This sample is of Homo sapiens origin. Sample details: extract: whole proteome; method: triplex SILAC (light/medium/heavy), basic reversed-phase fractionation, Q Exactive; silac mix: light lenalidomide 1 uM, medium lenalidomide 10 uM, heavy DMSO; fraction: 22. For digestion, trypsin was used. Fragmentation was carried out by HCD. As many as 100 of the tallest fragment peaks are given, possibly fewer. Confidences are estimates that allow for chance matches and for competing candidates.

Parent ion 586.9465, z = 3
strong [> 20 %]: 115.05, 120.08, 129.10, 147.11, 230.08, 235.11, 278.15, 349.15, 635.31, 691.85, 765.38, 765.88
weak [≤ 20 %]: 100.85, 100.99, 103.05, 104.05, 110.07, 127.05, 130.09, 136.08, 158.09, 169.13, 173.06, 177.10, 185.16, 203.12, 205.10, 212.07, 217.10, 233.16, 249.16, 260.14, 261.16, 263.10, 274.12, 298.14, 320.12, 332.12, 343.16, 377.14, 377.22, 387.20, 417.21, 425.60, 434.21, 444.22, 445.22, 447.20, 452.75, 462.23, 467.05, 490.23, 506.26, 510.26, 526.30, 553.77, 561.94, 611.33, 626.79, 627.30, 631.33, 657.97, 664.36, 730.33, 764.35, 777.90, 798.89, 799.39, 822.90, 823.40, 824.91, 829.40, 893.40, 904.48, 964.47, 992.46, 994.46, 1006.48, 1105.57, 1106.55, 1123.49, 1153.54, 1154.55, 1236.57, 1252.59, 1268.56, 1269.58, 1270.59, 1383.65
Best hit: GGDFLYSDREIEVMK
Conf.: 99%
Other candidates: none close
PTMs: none | Formula: C77H119N19O26S | Theoretical neutral mass: 1757.8294 Da | Precursor error: -6.7 ppm | Protein match: Copper homeostasis protein cutC homolog (CUTC, Q9NTM9) | Taxon: Homo sapiens | Precursor neutral mass: 1757.818 Da | Stretches of unproven order: R9-I11
Identified fragments:
635.31  y10 2+
120.08  immonium F
691.85  y11 2+
230.08  b3
147.11  y1
278.15  y2
765.88  y12 2+ 13C
115.05  b2
765.38  y12 2+
235.11  int DF-CO
129.10  y1-H2O
349.15  a4
553.77  y9 2+
130.09  y1-NH3
823.40  y13 2+ 13C
233.16  int FL-CO
822.90  y13 2+
1106.55  y9
104.05  immonium M
377.14  b4
136.08  immonium Y
263.10  int DF
377.22  y3
462.23  a5
1252.59  y10-NH3
510.26  y8 2+
261.16  int FL
260.14  y2-H2O
452.75  y7 2+
320.12  int GDF
490.23  b5
173.06  int GD
506.26  y4
627.30  b11 2+
626.79  y10-NH3 2+
904.48  y7
212.07  b3-H2O